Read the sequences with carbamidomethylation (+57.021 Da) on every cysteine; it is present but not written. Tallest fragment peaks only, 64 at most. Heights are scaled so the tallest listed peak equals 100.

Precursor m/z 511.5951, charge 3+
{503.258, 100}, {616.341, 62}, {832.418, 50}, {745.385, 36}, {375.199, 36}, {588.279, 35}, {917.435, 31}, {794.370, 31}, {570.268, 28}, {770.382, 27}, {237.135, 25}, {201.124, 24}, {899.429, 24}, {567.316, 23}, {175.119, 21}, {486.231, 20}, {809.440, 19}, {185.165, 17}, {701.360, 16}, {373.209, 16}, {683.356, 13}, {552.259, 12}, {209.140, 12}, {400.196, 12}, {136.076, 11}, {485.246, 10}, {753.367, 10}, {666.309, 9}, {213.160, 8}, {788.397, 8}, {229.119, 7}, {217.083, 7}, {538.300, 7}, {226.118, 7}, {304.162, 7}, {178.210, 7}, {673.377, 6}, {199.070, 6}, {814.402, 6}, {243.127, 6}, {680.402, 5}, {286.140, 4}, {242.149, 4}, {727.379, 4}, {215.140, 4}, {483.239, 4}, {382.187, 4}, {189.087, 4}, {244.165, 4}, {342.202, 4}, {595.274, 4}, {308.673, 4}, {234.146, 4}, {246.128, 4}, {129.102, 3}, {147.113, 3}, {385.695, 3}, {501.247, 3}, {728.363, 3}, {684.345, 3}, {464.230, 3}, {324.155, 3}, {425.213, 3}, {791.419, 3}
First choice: HVYTSLSELQAER, probability 0.50; HVYTSLSEIQAER, probability 0.50
Precursor neutral mass: 1531.763 Da
Matched peaks, assuming the first:
{503.258, 100} (y4), {616.341, 62} (y5), {832.418, 50} (y7), {745.385, 36} (y6), {375.199, 36} (y3), {588.279, 35} (b5), {917.435, 31} (b8), {794.370, 31} (none), {570.268, 28} (b5-H2O), {770.382, 27} (b7-H2O), {237.135, 25} (b2), {201.124, 24} (SL internal), {899.429, 24} (b8-H2O), {567.316, 23} (none), {175.119, 21} (y1), {486.231, 20} (y4-NH3), {809.440, 19} (none), {185.165, 17} (none), {701.360, 16} (b6), {373.209, 16} (none), {683.356, 13} (b6-H2O), {552.259, 12} (none), {209.140, 12} (a2), {400.196, 12} (b3), {136.076, 11} (Y immonium), {485.246, 10} (y4-H2O), {753.367, 10} (none), {666.309, 9} (none), {213.160, 8} (none), {788.397, 8} (b7), {229.119, 7} (none), {217.083, 7} (SE internal), {538.300, 7} (none), {226.118, 7} (none), {304.162, 7} (y2), {178.210, 7} (none), {673.377, 6} (none), {199.070, 6} (SE-H2O internal), {814.402, 6} (y7-H2O), {243.127, 6} (y4-H2O++), {680.402, 5} (none), {286.140, 4} (none), {242.149, 4} (LQ internal), {727.379, 4} (y6-H2O), {215.140, 4} (none), {483.239, 4} (b4-H2O), {382.187, 4} (b3-H2O), {189.087, 4} (TS internal), {244.165, 4} (none), {342.202, 4} (none), {595.274, 4} (none), {308.673, 4} (y5++), {234.146, 4} (none), {246.128, 4} (none), {129.102, 3} (none), {147.113, 3} (none), {385.695, 3} (b7-H2O++), {501.247, 3} (b4), {728.363, 3} (y6-NH3), {684.345, 3} (none), {464.230, 3} (none), {324.155, 3} (none), {425.213, 3} (none), {791.419, 3} (none)

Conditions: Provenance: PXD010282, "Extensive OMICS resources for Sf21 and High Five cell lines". Organisms in this study: Spodoptera frugiperda and Trichoplusia ni. Conditions of this sample: strain: High Five; material: cells; extract: tryptic peptides, high pH reversed-phase prefractionated; method: MaxQuant Andromeda peak list, HCD FTMS. The enzyme used for digestion was trypsin. Processing: isotope clusters collapsed and converted to charge 1; other peaks left as measured.